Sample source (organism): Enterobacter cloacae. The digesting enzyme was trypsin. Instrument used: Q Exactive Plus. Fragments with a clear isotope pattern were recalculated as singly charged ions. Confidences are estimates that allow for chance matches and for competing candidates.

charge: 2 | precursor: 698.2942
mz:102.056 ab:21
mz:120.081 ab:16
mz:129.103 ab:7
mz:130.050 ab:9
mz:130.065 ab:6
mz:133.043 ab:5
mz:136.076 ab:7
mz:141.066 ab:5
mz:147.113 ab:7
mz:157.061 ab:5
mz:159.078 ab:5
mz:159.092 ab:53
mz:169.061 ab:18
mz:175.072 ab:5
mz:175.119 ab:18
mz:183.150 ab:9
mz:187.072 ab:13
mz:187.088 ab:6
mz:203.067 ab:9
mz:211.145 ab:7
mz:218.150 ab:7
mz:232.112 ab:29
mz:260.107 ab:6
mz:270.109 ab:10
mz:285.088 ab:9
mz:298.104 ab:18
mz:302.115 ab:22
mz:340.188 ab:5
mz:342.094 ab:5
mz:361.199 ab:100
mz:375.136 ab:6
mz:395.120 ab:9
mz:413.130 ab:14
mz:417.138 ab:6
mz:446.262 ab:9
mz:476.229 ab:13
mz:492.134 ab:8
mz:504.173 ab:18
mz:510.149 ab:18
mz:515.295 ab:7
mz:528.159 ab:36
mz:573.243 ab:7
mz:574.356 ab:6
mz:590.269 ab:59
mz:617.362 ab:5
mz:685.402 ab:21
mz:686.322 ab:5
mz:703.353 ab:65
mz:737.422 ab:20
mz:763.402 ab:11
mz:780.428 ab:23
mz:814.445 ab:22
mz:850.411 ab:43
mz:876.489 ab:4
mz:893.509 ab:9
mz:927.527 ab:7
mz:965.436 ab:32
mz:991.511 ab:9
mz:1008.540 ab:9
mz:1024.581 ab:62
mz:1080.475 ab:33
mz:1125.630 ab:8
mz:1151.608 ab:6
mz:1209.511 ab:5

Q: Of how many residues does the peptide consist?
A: The peptide has 11 residues.

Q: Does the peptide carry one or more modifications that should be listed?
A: No, there is none to report.

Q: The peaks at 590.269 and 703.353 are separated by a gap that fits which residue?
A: The match is leucine or isoleucine (L/I): gap 113.084, residue mass 113.084.

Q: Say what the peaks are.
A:
| m/z | ion |
|---|---|
| 175.12 | y1 |
| 361.20 | y2 |
| 476.23 | y3 |
| 590.27 | y4 |
| 703.35 | y5 |
| 1080.48 | y8 |
| 1209.51 | y9 |
| 187.07 | b2 |
| 573.24 | y4-NH3 |
| 686.32 | y5-NH3 |
| 169.06 | b2-H2O |
| 298.10 | b3-H2O |
| 413.13 | b4-H2O |
| 528.16 | b5-H2O |
| 102.06 | a1 |
| 159.08 | a2 |
| 302.12 | DW internal |
| 120.08 | immonium F |
| 159.09 | immonium W |

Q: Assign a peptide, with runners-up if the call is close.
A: EGEDDFLNDWR
Certainty: high, 99%
Alternative assignments: none